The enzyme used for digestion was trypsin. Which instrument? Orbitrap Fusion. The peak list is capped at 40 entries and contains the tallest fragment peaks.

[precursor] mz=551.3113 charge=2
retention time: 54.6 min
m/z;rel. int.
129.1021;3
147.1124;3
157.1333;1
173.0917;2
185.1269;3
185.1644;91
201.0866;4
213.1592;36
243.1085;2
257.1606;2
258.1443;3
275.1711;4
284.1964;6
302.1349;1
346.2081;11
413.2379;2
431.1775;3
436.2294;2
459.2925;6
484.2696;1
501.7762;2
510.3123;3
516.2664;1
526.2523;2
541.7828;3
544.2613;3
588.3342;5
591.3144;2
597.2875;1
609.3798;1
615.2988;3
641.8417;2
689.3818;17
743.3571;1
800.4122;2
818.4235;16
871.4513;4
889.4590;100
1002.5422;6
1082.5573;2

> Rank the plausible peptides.
VIAETEIAQK
Estimated probability: 99%

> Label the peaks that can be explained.
129.1021 = y1-H2O, 147.1124 = y1, 157.1333 = int. IA-CO, 173.0917 = int. AE-CO, 185.1269 = int. IA, 185.1644 = a2, 201.0866 = int. AE, 213.1592 = b2, 257.1606 = y2-H2O, 258.1443 = y2-NH3, 275.1711 = y2, 284.1964 = b3, 302.1349 = int. AET, 346.2081 = y3, 413.2379 = b4, 431.1775 = int. AETE, 436.2294 = y8-H2O^2+, 459.2925 = y4, 501.7762 = y9^2+, 588.3342 = y5, 689.3818 = y6, 800.4122 = y7-H2O, 818.4235 = y7, 871.4513 = y8-H2O, 889.4590 = y8, 1002.5422 = y9

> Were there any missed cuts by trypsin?
Count: 0.

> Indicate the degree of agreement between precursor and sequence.
The mass error is +0.3 ppm, as the calculated m/z is 551.3111.

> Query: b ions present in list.
b2, b3 and b4.